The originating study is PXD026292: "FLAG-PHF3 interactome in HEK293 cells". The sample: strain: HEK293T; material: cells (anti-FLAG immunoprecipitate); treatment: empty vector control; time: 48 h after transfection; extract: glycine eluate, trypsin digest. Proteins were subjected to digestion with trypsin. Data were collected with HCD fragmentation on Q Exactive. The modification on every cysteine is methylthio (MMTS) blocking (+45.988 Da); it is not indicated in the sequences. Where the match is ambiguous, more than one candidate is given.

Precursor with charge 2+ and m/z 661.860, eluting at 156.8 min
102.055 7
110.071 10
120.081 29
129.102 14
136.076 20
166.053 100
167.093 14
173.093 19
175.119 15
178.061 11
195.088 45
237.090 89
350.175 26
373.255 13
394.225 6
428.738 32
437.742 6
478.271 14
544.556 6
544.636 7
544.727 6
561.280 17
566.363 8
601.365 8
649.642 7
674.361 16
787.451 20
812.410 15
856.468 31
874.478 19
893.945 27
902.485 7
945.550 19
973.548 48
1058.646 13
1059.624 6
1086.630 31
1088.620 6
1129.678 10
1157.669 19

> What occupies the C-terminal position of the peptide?
M, methionine.

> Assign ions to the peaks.
166.05 -> y(1) +M[+15.9949], 237.09 -> y(2) +A, 350.18 -> y(3) +L, 561.28 -> b(5), 674.36 -> b(6) +I, 787.45 -> b(7) +I, 394.23 -> b(7)^2, 874.48 -> b(8) +S, 437.74 -> b(8)^2, 973.55 -> b(9) +V, 1086.63 -> b(10) +L, 1157.67 -> b(11) +A, 102.06 -> y(1)-CH4SO, 173.09 -> y(2)-CH4SO, 856.47 -> b(8)-H2O, 428.74 -> b(8)-H2O^2, 478.27 -> b(9)-H2O^2, 945.55 -> a(9), 1129.68 -> a(11), 120.08 -> imm. F

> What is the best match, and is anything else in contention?
RFAADIISVLAM[+15.9949]
Chance of being right: 99%

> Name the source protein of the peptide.
26S proteasome non-ATPase regulatory subunit 2 (PSMD2, Q13200), residues 120 to 131.